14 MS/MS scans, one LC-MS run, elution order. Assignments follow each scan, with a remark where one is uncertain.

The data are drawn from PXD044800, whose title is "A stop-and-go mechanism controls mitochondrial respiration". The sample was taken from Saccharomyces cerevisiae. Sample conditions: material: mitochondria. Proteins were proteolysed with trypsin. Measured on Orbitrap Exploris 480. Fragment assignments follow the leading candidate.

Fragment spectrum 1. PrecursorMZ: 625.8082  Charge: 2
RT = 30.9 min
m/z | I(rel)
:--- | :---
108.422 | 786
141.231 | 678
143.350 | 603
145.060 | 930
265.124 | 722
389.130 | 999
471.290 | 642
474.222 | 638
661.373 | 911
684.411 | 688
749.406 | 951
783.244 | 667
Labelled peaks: y6 (661.373) | b4 (389.130) | a2 (145.060)
Peptide: GDTDISPAAM[+15.9949]KK isolated at M+1
Certainty: 30%

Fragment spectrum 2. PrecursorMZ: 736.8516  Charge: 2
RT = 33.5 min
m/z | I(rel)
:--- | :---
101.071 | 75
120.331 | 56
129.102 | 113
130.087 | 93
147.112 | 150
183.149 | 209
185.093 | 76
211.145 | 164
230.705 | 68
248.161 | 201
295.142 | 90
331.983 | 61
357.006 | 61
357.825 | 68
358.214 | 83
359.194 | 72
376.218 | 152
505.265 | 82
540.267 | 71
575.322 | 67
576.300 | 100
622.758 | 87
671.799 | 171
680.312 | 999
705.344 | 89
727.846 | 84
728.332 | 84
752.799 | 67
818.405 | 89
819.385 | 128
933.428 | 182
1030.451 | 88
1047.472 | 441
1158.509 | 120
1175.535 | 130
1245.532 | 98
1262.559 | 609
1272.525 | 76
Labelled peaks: y1 +K (147.112) | y2 +T (248.161) | y3 +Q (376.218) | y4 +Q[+0.9840] (505.265) | y5 +A (576.300) | y6 +E (705.344) | y7 +N (819.385) | y8 +N (933.428) | y9 +N (1047.472) | y10 +Q (1175.535) | y11 +S (1262.559) | y12^2 +P (680.312) | b2 +LP (211.145) | y1-18 (129.102) | y1-17 (130.087) | y3-18 (358.214) | y3-17 (359.194) | y9-17 (1030.451) | y10-17 (1158.509) | y11-17 (1245.532) | y12-17^2 (671.799) | a2 (183.149) | parent-18^2 (727.846) | parent-17^2 (728.332) | internal PS (185.093) | Q immonium (101.071)
Peptide: LPSQNNNEAQ[+0.9840]QTK
Certainty: 95%
Formula: C59H97N19O25 | Theoretical neutral mass: 1471.6903 Da | Mass error: -1.1 ppm | Matched intensity: 85% | Cleavages seen: 12 of 12 | Taxon: Saccharomyces cerevisiae

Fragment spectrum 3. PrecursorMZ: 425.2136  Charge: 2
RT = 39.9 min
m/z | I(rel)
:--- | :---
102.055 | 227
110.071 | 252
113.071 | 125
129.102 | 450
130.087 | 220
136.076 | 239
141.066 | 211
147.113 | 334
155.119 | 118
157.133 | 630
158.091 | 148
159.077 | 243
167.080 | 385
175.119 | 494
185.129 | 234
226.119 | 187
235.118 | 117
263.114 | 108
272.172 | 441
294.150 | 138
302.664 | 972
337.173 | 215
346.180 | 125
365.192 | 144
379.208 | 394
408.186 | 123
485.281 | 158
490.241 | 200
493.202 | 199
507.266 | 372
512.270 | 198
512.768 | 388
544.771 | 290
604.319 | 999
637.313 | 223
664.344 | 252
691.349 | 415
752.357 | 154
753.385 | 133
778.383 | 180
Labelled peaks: y1 +R (175.119) | y3 +FG (379.208) | y4 +Q (507.266) | y5 +P (604.319) | y5^2 (302.664) | y6 +S (691.349) | y6^2 (346.180) | y7 +S (778.383) | b2 +AS (159.077) | y1-17 (158.091) | y4-17 (490.241) | y5-17^2 (294.150) | y6-18^2 (337.173) | b2-18 (141.066) | internal PQ (226.119)
Peptide: ASSPQFGR
Certainty: 99%
Formula: C36H56N12O12 | Theoretical neutral mass: 848.4141 Da | Mass error: -1.7 ppm | Matched intensity: 46% | Cleavages seen: 6 of 7 | Taxon: Saccharomyces cerevisiae

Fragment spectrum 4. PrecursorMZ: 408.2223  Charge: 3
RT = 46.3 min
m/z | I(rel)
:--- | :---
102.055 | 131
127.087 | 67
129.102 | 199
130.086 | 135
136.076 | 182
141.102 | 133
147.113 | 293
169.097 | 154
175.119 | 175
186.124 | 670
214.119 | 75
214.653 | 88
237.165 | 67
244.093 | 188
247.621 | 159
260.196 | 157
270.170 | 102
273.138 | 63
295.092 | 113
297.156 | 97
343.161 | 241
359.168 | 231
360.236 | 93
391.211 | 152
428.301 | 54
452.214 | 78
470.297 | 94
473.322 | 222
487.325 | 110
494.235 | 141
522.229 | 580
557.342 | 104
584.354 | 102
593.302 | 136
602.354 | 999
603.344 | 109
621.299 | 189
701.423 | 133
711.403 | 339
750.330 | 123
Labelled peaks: y1 +R (175.119) | y2 +K[+57.0215] (360.236) | y3 +L (473.322) | y3^2 (237.165) | y4 +E (602.354) | y5 +V (701.423) | b3 +SRD (359.168) | b4 +Y (522.229) | b5 +V (621.299) | b6 +E (750.330) | y4-18 (584.354) | a4 (494.235) | a5 (593.302) | E immonium (102.055) | Y immonium (136.076)
Peptide: SRDYVELK[+57.0215]R
Certainty: 90%
Formula: C52H87N17O17 | Theoretical neutral mass: 1221.6466 Da | Mass error: -1.2 ppm | Matched intensity: 47% | Cleavages seen: 6 of 8 | Taxon: Saccharomyces cerevisiae

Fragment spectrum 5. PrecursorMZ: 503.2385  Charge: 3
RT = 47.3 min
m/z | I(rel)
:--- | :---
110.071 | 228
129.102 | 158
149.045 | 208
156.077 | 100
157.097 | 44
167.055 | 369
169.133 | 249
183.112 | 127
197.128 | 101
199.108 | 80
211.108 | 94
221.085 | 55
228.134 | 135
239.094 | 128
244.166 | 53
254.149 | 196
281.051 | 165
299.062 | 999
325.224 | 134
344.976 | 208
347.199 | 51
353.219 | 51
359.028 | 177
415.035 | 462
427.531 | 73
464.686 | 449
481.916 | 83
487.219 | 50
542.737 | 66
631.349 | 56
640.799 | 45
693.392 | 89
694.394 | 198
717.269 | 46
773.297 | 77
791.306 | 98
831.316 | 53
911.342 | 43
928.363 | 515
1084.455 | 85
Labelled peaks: y1 +H (156.077) | y3 +HH[+57.0215] (487.219) | y5 +DD (717.269) | y6 +N (831.316) | y7 +P (928.363) | y7^2 (464.686) | y9 +GV (1084.455) | y9^2 (542.737) | y11^2 +PV (640.799) | y11^3 (427.531) | b2 +LN (228.134) | y7-17 (911.342) | b2-17 (211.108) | internal PVG (254.149) | internal PVGV (353.219) | internal PNDDHH[+57.0215] (773.297) | H immonium (110.071)
Peptide: LNPVGVPNDDHH[+57.0215]H
Certainty: 35%
Other contenders: LNPVGVPNDDH[+57.0215]HH 35%

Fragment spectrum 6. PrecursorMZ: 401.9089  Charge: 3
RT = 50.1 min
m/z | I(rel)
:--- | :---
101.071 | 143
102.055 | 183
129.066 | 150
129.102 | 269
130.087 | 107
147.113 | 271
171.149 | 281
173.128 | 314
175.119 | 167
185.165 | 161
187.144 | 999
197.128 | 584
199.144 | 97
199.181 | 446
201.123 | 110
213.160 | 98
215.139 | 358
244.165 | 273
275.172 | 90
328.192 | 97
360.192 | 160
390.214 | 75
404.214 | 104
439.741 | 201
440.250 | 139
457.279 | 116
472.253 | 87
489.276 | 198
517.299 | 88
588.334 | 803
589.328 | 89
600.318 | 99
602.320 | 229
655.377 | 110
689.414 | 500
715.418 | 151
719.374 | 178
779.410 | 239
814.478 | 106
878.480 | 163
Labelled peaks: y1 +K (147.113) | y6 (779.410) | y6^2 (390.214) | y7 +V (878.480) | y7^2 (439.741) | y8^2 +V (489.276) | y1-18 (129.102) | y1-17 (130.087) | y7-64 (814.478) | y8-64^2 (457.279) | a2 (199.181)
Peptide: LIVVNK[+57.0215]SM[+15.9949]VK
Certainty: 35%

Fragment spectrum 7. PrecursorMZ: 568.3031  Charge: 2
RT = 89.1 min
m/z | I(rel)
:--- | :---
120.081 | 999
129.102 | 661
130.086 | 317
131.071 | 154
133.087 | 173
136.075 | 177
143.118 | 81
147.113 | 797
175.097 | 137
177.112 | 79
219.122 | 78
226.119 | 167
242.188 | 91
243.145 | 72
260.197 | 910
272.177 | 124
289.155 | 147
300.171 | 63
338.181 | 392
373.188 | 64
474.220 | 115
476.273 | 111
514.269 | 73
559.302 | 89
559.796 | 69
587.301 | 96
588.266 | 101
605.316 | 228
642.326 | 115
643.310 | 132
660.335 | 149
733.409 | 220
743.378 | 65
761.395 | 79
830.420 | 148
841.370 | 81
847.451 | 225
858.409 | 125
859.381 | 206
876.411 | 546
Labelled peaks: y1 +K (147.113) | y2 +I (260.197) | y4 +TD (476.273) | y5 +E (605.316) | y6 +K (733.409) | y7 +N (847.451) | b2 +[+27.9949]-LF (289.155) | b5 +NKE (660.335) | b7 +TD (876.411) | y1-18 (129.102) | y1-17 (130.086) | y2-18 (242.188) | y5-18 (587.301) | y7-17 (830.420) | b4-17 (514.269) | b5-18 (642.326) | b5-17 (643.310) | b6-18 (743.378) | b7-17 (859.381) | parent-18^2 (559.302) | parent-17^2 (559.796) | internal NK (243.145) | internal KETD (474.220) | F immonium (120.081)
Peptide: [+27.9949]-LFNKETDIK
Certainty: 90%
Formula: C51H82N12O17 | Theoretical neutral mass: 1134.5921 Da | Mass error: -0.4 ppm | Matched intensity: 76% | Cleavages seen: 6 of 8 | Taxon: Saccharomyces cerevisiae

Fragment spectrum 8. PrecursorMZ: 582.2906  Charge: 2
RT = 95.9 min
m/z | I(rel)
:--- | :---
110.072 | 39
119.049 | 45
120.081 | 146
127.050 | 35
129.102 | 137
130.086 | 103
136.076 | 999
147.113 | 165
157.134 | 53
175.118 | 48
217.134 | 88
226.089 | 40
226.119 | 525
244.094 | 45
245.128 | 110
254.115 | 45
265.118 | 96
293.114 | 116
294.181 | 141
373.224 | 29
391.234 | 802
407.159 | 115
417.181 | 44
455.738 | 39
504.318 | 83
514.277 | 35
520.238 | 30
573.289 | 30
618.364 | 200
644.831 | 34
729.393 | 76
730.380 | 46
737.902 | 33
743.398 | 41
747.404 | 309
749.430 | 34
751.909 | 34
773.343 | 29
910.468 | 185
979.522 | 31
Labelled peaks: y1 +K (147.113) | y2 +F (294.181) | y3 +P (391.234) | y4 +I (504.318) | y5 +N (618.364) | y6 +E (747.404) | y7 +Y (910.468) | y7^2 (455.738) | b3 +D[-18.0106]GV (254.115) | b4 +Y (417.181) | b7 +ENI (773.343) | y1-18 (129.102) | y1-17 (130.086) | y3-18 (373.224) | y6-18 (729.393) | y6-17 (730.380) | a2 (127.050) | a3 (226.119) | parent-18^2 (573.289) | internal PF-28 (217.134) | internal EN (244.094) | internal PF (245.128) | internal YE-28 (265.118) | internal YE (293.114) | internal YEN (407.159) | internal YENI (520.238) | F immonium (120.081) | Y immonium (136.076)
Peptide: D[-18.0106]GVYENIPFK
Certainty: 85%
Formula: C55H78N12O16 | Theoretical neutral mass: 1162.5659 Da | Mass error: +0.7 ppm | Matched intensity: 91% | Cleavages seen: 7 of 9 | Taxon: Saccharomyces cerevisiae

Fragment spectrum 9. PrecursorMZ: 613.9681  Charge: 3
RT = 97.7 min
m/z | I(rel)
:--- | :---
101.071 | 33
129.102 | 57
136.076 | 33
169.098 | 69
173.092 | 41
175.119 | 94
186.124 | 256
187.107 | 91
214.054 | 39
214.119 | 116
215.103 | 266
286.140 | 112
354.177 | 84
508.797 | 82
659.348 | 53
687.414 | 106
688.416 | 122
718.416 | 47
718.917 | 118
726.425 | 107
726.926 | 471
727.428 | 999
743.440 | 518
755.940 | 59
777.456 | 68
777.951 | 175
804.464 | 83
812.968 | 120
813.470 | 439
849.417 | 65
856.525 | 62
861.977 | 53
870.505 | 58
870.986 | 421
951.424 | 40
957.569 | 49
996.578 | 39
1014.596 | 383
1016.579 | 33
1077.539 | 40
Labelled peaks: y1 +R (175.119) | y5 (659.348) | y6 +W[+3.9949] (849.417) | y8 +DI (1077.539) | Q immonium (101.071)
Peptide: TM[+15.9949]GESIKDIW[+3.9949]NEQIR
Certainty: 40%

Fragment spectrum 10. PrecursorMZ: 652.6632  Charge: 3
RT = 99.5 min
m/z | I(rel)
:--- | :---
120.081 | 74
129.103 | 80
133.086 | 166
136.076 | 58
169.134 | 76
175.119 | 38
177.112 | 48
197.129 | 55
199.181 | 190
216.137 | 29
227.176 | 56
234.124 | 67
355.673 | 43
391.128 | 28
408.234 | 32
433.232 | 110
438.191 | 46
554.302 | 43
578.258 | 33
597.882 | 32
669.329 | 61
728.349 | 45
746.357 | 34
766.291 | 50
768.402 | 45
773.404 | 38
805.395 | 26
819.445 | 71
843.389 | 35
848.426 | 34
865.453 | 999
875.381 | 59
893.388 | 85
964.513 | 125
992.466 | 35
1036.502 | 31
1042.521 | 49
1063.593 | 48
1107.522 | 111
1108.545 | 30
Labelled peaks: y1 +R (175.119) | y4 +T[+27.9949]HI (554.302) | y5 +D (669.329) | y6 +V (768.402) | y7 +P (865.453) | y7^2 (433.232) | y8 +V (964.513) | y9 +V (1063.593) | b2 +LL (227.176) | b7 (746.357) | b8 +M[+15.9949] (893.388) | b9 +V (992.466) | y3-17 (408.234) | y7-17 (848.426) | b7-18 (728.349) | b8-18 (875.381) | a2 (199.181) | internal VP-28 (169.134) | internal VP (197.129) | internal PVDT[+27.9949]H (578.258)
Peptide: LLDTDTSM[+15.9949]VVPVDT[+27.9949]HIR
Certainty: 85%
Formula: C83H138N22O30S | Theoretical neutral mass: 1954.9670 Da | Mass error: +0.4 ppm | Matched intensity: 66% | Cleavages seen: 9 of 16 | Taxon: Saccharomyces cerevisiae

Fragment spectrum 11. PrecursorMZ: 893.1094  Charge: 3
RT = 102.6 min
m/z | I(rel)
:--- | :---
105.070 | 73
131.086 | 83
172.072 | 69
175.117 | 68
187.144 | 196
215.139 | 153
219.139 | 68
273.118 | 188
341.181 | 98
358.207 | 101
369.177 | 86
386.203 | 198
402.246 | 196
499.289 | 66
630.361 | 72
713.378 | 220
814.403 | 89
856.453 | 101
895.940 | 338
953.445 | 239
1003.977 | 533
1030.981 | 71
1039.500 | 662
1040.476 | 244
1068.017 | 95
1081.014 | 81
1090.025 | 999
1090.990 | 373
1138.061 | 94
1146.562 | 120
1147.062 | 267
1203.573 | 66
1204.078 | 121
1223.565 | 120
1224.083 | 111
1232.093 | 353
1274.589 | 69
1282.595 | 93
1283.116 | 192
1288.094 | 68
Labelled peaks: y1 +R (175.117) | y3 +NL (402.246) | y5 +ID (630.361) | y7 +PE (856.453) | y12^2 (713.378) | y14^2 +SD (814.403) | y15^2 +Y (895.940) | y16^2 +D (953.445) | y17^2 +T (1003.977) | y18^2 +A (1039.500) | y19^2 +T (1090.025) | y20^2 +L (1146.562) | y21^2 +N (1203.573) | y22^2 +G (1232.093) | b2 +IT (215.139) | b4 +GN (386.203) | b5 +L (499.289) | b20^2 (1081.014) | y18-17^2 (1030.981) | y20-17^2 (1138.061) | y22-17^2 (1223.565) | b4-17 (369.177) | a2 (187.144) | a4 (358.207) | internal GN (172.072) | internal TGN (273.118) | y20^2 iso1 (1147.062) | y21^2 iso1 (1204.078)
Peptide: ITGNLTATDYSDEVARNPEIDNLR
Certainty: 99%
Formula: C112H181N33O43 | Theoretical neutral mass: 2676.2991 Da | Mass error: +2.7 ppm | Matched intensity: 79% | Cleavages seen: 15 of 23 | Taxon: Saccharomyces cerevisiae

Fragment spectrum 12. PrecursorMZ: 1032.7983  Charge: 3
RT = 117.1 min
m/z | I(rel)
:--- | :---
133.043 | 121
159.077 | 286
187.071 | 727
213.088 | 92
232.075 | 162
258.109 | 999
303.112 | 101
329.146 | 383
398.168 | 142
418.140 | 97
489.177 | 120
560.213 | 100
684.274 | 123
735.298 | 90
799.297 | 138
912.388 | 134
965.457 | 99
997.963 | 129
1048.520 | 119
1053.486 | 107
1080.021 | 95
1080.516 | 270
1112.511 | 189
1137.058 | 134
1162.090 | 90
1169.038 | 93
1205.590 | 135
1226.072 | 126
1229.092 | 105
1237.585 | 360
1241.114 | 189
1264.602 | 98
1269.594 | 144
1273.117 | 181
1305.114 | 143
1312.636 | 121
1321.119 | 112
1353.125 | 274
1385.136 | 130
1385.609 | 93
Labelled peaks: y5 (684.274) | y6 +D (799.297) | y7 +L (912.388) | b2 +DA (187.071) | b3 +A (258.109) | b4 +A (329.146) | b5 +C[+57.0215] (489.177) | b6 +A (560.213) | y12-17^2 (735.298) | a2 (159.077) | internal AC[+57.0215] (232.075) | internal AAC[+57.0215] (303.112) | C(cam) immonium (133.043)
Peptide: DAAAC[+57.0215]ASNLTQSGIHLNAM[+15.9949]ELLDENM[+31.9898]MK
Certainty: 20%
Other contenders: DAAAC[+57.0215]ASNLTQSGIHLNAM[+15.9949]ELLDENMM[+31.9898]K 15%

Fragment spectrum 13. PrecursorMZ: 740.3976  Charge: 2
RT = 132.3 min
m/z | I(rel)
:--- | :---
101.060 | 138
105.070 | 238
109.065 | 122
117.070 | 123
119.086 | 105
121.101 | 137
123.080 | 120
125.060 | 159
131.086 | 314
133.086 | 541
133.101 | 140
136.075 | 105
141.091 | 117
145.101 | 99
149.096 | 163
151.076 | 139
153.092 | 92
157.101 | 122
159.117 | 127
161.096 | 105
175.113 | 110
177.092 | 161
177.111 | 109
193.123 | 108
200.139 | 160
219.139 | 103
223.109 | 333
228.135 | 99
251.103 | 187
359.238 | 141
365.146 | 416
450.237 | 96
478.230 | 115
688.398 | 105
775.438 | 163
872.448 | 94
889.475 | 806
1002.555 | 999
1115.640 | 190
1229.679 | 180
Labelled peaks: y3 +ALR (359.238) | y6 +TID (688.398) | y7 +S (775.438) | y8 +N (889.475) | y9 +I (1002.555) | y10 +I (1115.640) | y11 +N (1229.679) | b2 +SY (251.103) | b3 +N (365.146) | b4 +I (478.230) | y8-17 (872.448) | a2 (223.109) | a4 (450.237) | internal NI-28 (200.139) | internal NI (228.135) | Y immonium (136.075)
Peptide: SYNIINSTIDALR
Certainty: 90%
Formula: C64H106N18O22 | Theoretical neutral mass: 1478.7729 Da | Mass error: +5.2 ppm | Matched intensity: 53% | Cleavages seen: 7 of 12 | Taxon: Saccharomyces cerevisiae

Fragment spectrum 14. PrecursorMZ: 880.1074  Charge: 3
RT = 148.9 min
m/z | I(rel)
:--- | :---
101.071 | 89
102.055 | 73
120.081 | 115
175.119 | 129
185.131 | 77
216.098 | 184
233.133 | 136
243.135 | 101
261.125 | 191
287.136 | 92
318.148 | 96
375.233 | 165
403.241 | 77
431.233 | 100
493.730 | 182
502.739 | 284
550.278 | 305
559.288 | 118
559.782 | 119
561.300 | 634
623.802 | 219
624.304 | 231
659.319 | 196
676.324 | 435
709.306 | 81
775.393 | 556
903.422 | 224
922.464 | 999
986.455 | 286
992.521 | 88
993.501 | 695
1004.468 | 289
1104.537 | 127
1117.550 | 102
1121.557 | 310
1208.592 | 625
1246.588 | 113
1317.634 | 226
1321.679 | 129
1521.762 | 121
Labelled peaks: y1 +R (175.119) | y3 +SL (375.233) | y5 +GQ[+0.9840] (561.300) | y6 +D (676.324) | y7 +V (775.393) | y8 +F (922.464) | y9 +A (993.501) | y10 +Q (1121.557) | y11 +S (1208.592) | y12 +L (1321.679) | y14 +EA (1521.762) | y20^2 (1104.537) | b2 +M[+15.9949]L (261.125) | b3 +G (318.148) | b4 +L (431.233) | b8 (903.422) | b9 +T (1004.468) | b10 +I (1117.550) | b11 +E (1246.588) | b12 +A (1317.634) | b9-18 (986.455) | a2 (233.133) | internal SQ (216.098) | internal IE (243.135) | internal SQA (287.136) | Q immonium (101.071) | E immonium (102.055) | F immonium (120.081)
Peptide: M[+15.9949]LGLSQEQTIEALSQAFVDGQ[+0.9840]SLR
Certainty: 95%
Formula: C112H184N30O41S | Theoretical neutral mass: 2637.2956 Da | Mass error: +1.8 ppm | Matched intensity: 79% | Cleavages seen: 17 of 23 | Taxon: Saccharomyces cerevisiae